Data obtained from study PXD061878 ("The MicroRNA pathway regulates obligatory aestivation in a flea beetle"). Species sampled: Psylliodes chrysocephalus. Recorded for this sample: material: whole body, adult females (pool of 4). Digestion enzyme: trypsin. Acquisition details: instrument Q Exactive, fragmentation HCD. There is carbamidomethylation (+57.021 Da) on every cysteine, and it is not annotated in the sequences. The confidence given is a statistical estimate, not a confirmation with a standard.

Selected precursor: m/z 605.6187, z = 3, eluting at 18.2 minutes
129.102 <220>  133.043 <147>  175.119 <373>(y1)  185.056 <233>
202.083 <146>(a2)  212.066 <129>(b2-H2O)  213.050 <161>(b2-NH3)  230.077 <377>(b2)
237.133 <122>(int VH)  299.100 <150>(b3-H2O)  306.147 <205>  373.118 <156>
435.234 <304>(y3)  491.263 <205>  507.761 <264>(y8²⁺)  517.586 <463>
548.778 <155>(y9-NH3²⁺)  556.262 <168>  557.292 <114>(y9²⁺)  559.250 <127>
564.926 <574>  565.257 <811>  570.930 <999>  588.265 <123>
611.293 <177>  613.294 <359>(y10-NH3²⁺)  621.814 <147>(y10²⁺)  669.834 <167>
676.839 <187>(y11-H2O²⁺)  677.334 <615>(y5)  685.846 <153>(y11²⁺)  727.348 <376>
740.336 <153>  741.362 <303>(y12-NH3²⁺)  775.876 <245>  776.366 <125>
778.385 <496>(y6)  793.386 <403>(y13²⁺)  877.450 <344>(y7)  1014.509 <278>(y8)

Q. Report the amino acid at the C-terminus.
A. R = arginine.

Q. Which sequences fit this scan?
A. DNSQQEVHVTNQPYR - very strong, 99%

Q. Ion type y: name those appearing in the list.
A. y1, y3, y5, y6, y7, y8, y9, y10, y11 and y13.

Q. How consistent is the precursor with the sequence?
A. Compared with the calculated m/z (605.6187), the error amounts to 0.0 ppm.

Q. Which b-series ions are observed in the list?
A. b2.